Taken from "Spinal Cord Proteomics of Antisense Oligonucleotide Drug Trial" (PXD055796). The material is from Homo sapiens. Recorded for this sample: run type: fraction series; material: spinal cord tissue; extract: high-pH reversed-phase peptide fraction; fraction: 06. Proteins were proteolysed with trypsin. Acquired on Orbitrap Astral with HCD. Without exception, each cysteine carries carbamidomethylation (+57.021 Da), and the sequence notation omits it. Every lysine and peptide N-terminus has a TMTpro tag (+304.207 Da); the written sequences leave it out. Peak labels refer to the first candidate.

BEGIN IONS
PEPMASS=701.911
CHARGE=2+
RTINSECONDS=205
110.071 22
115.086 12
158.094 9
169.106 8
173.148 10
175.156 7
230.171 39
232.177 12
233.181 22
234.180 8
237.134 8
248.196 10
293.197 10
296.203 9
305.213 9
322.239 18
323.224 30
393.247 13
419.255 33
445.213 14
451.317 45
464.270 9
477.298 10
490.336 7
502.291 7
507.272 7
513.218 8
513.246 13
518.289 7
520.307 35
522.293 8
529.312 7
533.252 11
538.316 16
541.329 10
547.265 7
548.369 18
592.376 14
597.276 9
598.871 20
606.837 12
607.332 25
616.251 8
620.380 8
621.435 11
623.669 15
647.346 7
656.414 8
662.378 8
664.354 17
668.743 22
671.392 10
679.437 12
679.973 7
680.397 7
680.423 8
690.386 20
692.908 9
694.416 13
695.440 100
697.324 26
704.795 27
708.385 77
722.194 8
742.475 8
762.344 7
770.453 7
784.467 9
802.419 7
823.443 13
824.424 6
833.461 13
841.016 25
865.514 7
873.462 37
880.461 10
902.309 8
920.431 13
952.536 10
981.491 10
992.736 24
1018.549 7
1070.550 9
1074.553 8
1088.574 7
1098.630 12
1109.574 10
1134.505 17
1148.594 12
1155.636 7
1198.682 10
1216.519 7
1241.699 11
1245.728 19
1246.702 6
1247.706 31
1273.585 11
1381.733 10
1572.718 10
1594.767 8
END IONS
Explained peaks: 451.317 y1, 695.440 y3, 419.255 b1, 520.307 b2, 607.332 b3, 708.385 b4, 865.514 y5-H2O, 502.291 b2-H2O, 692.908 prec-H2O++, 305.213 tag ion
Matches: {"NTSTPFK": "80%", "another sequence or form": "20%"}